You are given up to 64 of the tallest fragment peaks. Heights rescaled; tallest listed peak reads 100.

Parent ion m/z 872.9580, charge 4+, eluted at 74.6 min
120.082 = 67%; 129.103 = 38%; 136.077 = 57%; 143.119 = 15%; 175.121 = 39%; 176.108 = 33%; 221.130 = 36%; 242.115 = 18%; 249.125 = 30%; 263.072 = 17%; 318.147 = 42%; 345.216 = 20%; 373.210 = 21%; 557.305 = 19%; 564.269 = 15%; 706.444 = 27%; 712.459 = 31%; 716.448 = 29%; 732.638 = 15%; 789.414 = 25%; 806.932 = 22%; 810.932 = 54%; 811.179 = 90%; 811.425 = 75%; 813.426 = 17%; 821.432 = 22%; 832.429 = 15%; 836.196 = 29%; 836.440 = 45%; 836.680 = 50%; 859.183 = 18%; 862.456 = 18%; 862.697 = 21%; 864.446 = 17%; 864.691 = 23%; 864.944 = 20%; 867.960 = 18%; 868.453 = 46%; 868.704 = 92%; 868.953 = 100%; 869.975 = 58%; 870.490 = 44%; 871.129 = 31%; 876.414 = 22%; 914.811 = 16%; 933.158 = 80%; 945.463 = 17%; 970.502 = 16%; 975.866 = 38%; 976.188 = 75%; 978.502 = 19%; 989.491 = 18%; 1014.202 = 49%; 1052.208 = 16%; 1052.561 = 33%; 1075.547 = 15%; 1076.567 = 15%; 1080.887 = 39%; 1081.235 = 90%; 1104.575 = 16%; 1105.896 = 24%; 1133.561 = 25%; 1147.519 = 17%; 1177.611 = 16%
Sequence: FTSLDKGENGTLSREDFQRIPELAINPLGDR
Confidence in the match: 90%
Mods: none | Monoisotopic mass: 3487.7696 Da | Error: +9.5 ppm | Share of listed intensity explained: 37% | Backbone bonds with an ion: 8 of 30 | Protein's organism: Homo sapiens | Order not shown by the fragments: F1-T2, S3-L4, G7-E8, N9-D16, F17-N26, P27-D30
Peak assignments:
- y1, 175.121
- y5, 557.305
- y15 2+, 869.975
- y23 3+, 871.129
- y25 3+, 933.158
- y26 3+, 975.866
- y27 3+, 1014.202
- y29 3+, 1080.887
- b2, 249.125
- b5, 564.269
- y11-NH3, 1177.611
- y19-H2O 2+, 1104.575
- b3-H2O, 318.147
- a2, 221.130
- prec-H2O 4+, 868.453
- prec-NH3 4+, 868.704
- imm. F, 120.082
- prec-NH3 4+ M+1, 868.953

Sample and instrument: Sample from Homo sapiens. Experimental condition: extract: whole proteome; method: triplex SILAC (light/medium/heavy), basic reversed-phase fractionation, Q Exactive; silac mix: light DMSO, medium lenalidomide 1 uM, heavy lenalidomide 10 uM; fraction: 17. The protein sample was treated with trypsin for digestion. MS/MS fragmentation: HCD.